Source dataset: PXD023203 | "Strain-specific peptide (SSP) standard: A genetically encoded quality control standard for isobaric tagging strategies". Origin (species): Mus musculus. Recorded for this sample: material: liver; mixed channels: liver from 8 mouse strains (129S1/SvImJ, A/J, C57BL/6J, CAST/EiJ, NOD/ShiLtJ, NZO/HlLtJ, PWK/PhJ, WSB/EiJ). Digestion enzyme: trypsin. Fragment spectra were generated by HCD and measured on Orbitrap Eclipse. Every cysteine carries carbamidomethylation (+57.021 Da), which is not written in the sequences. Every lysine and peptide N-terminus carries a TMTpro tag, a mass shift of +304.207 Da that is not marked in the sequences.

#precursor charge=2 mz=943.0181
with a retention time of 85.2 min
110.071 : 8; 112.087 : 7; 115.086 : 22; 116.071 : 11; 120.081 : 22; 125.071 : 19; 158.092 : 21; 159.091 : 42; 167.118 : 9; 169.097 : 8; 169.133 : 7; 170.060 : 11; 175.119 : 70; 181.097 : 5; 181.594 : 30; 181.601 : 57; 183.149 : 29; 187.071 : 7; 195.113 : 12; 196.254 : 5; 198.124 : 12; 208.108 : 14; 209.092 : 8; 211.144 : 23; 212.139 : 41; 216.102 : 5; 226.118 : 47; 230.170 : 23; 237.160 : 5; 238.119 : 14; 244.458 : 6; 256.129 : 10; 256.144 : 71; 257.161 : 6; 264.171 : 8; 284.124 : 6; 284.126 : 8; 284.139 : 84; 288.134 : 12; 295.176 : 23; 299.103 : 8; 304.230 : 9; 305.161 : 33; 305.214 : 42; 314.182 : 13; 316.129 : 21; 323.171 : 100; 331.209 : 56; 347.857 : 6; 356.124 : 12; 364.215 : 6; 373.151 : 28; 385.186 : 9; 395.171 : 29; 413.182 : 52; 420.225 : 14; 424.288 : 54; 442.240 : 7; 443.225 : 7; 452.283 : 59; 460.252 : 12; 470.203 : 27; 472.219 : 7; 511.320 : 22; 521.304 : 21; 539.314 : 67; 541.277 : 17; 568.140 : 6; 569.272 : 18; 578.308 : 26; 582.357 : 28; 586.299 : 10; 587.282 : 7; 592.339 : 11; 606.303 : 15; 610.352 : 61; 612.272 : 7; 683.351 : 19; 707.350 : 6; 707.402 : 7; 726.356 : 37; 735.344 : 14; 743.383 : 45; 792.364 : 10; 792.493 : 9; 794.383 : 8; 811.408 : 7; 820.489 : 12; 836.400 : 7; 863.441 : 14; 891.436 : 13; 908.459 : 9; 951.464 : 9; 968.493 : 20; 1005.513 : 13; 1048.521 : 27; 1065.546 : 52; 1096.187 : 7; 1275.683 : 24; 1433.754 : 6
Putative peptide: FSAPLPPQPWEGVR
How sure: 99%
Mods: only the fixed ones
Formula: C83[13C]7H134N20[15N]2O22
Mass error: -0.1 ppm
Observed mass: 1884.022 Da
Order taken from the database: P7-Q8, P9-W10, G12-V13
Peaks accounted for: 175.119 is y(1) +R, 331.209 is y(3) +GV, 460.252 is y(4) +E, 743.383 is y(6) +PW, 968.493 is y(8) +PQ, 1065.546 is y(9) +P, 1275.683 is y(11) +PL, 1433.754 is y(13) +SA, 452.283 is b(1) +F, 539.314 is b(2) +S, 610.352 is b(3) +A, 707.402 is b(4) +P, 820.489 is b(5) +L, 158.092 is y(1)-NH3, 257.161 is y(2)-NH3, 314.182 is y(3)-NH3, 442.240 is y(4)-H2O, 443.225 is y(4)-NH3, 726.356 is y(6)-NH3, 951.464 is y(8)-NH3, 1048.521 is y(9)-NH3, 521.304 is b(2)-H2O, 592.339 is b(3)-H2O, 424.288 is a(1), 511.320 is a(2), 582.357 is a(3), 792.493 is a(5), 238.119 is internal SAP-H2O, 256.129 is internal SAP, 323.171 is internal PPQ, 373.151 is internal WEG, 395.171 is internal PWE-H2O, 413.182 is internal PWE, 420.225 is internal PPQP, 470.203 is internal PWEG, 472.219 is internal WEGV, 569.272 is internal PWEGV, 606.303 is internal PPQPW, 735.344 is internal PPQPWE, 112.087 is immonium R-NH3, 120.081 is immonium F, 159.091 is immonium W, 305.214 is cleaved tag